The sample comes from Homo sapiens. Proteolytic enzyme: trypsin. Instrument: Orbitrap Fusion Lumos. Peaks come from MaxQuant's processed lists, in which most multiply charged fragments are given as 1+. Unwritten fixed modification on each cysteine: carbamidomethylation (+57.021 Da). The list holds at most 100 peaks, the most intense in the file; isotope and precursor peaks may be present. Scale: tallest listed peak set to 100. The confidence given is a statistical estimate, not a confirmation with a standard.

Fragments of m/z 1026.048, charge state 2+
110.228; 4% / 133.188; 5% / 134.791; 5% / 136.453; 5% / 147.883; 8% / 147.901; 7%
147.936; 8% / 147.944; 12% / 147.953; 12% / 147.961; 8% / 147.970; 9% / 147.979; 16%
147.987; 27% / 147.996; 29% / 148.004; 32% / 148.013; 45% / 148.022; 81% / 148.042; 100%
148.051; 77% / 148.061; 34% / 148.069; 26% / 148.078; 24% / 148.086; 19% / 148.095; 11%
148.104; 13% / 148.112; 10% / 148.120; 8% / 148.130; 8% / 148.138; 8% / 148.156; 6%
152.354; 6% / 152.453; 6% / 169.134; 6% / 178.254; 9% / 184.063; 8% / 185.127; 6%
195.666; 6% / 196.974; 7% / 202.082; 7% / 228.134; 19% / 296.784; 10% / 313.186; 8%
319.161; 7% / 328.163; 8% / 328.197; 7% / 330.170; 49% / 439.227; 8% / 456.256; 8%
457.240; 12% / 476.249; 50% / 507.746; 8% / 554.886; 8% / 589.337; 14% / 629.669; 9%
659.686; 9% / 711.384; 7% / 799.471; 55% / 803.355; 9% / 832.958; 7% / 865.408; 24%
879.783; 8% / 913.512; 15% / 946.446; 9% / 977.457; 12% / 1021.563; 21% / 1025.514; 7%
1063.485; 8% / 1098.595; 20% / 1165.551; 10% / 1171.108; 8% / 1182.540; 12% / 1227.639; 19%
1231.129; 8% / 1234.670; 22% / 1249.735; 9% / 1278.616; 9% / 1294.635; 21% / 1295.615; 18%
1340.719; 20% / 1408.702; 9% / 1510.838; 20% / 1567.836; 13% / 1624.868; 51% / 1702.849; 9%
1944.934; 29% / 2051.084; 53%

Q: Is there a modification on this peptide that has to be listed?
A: Yes, the peptide carries a heavy SILAC label on R21.

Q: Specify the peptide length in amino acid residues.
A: Length: 21 residues.

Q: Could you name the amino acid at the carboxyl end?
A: R (arginine).

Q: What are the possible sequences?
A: VGGGGVGGGLLENANPLIYQR[Label:13C(6)15N(4)]
Match probability: 99%

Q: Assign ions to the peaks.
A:
- 799.471: y6
- 2051.084: parent
- 1624.868: y15
- 476.249: y3
- 1340.719: y11
- 1510.838: y13
- 1098.595: y9
- 1227.639: y10
- 228.134: int(GGL)
- 913.512: y7
- 589.337: y4
- 1567.836: y14
- 328.163: b5
- 313.186: y2
- 711.384: b10
- 185.127: y1

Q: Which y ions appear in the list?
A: y1, y2, y3, y4, y6, y7, y9, y10, y11, y13, y14 and y15.